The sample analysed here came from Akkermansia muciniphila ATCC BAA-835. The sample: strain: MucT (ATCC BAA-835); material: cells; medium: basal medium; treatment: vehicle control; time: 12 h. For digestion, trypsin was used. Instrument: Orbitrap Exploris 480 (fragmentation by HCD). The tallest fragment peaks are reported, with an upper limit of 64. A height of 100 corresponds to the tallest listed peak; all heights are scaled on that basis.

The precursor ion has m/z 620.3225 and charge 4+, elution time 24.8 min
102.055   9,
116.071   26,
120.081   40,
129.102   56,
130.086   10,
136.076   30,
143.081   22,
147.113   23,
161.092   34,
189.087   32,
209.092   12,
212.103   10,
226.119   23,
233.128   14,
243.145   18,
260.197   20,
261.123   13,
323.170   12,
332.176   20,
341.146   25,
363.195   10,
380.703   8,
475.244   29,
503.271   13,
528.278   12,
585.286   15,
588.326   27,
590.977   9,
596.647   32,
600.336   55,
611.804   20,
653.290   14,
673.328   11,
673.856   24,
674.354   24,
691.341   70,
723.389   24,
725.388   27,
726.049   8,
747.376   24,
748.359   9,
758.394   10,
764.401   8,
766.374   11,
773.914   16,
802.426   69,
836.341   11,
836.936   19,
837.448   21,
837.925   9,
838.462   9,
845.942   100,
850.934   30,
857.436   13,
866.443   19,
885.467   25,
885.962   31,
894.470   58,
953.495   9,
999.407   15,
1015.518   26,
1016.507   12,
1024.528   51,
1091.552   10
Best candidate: STNKPYPSGTVLRDTNFPNEIK
Estimated confidence: confident
Calculated monoisotopic mass: 2477.2551 Da
Cleavages seen: 14 of 21
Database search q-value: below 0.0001
Protein match: Uncharacterized protein (Amuc_0338, B2UMX1)
Protein positions: 172-193
Taxon: Akkermansia muciniphila
Neutral mass: 2477.261 Da
Order not shown by the fragments: S1-T2, L12-N16, P18-E20
Annotated peaks:
147.113 → y1
260.197 → y2
600.336 → y5
673.856 → y11++
723.389 → y12++
773.914 → y13++
802.426 → y14++
845.942 → y15++
894.470 → y16++
596.647 → y16+++
1024.528 → y18++
726.049 → y19+++
189.087 → b2
528.278 → b5
691.341 → b6
866.443 → b16++
129.102 → y1-H2O
130.086 → y1-NH3
836.936 → y15-H2O++
885.467 → y16-H2O++
885.962 → y16-NH3++
1015.518 → y18-H2O++
673.328 → b6-H2O
857.436 → b16-H2O++
161.092 → a2
212.103 → int. PN
233.128 → int. PY-CO
243.145 → int. NK
261.123 → int. PY
341.146 → int. PNE
102.055 → immonium E
120.081 → immonium F
136.076 → immonium Y
674.354 → y11++ isotope